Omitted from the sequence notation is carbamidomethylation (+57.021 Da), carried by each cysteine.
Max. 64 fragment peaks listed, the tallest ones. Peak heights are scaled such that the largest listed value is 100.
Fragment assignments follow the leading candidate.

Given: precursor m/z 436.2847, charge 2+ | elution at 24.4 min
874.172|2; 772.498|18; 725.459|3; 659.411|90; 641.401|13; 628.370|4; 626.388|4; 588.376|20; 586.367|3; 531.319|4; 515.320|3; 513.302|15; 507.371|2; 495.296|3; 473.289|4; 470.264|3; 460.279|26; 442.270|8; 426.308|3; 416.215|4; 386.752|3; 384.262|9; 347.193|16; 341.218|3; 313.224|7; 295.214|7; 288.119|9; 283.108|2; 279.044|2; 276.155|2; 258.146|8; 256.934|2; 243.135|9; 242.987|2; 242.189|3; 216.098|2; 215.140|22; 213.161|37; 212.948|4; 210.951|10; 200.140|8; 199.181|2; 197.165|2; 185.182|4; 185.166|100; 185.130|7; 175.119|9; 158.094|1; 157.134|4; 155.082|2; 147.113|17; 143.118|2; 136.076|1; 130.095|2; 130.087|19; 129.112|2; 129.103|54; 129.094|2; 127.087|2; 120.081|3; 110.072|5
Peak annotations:
mz,ion
147.113,y1 +K
276.155,y2 +E
347.193,y3 +A
460.279,y4 +L
588.376,y5 +K
659.411,y6 +A
772.498,y7 +L
386.752,y7^2
213.161,b2 +VL
725.459,b7
129.103,y1-18
130.087,y1-17
258.146,y2-18
442.270,y4-18
641.401,y6-18
507.371,b5-18
185.166,a2
157.134,internal LA-28
185.130,internal LA
200.140,internal AK
242.189,internal KL
313.224,internal LAK
384.262,internal AKLA
426.308,internal LAKL
Best candidate: VLAKLAEK - 0.98
Modified residues: none | Formula: C40H74N10O11 | Theoretical neutral mass: 870.5539 Da | Error: +1.1 ppm | Protein: Electron transfer flavoprotein subunit beta (ETFB, P38117) | Position in protein: 107-114 | Observed mass: 870.555 Da | Stretches of unproven order: none

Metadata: Biological source: Homo sapiens. Protease used: trypsin. Spectra were acquired by HCD fragmentation.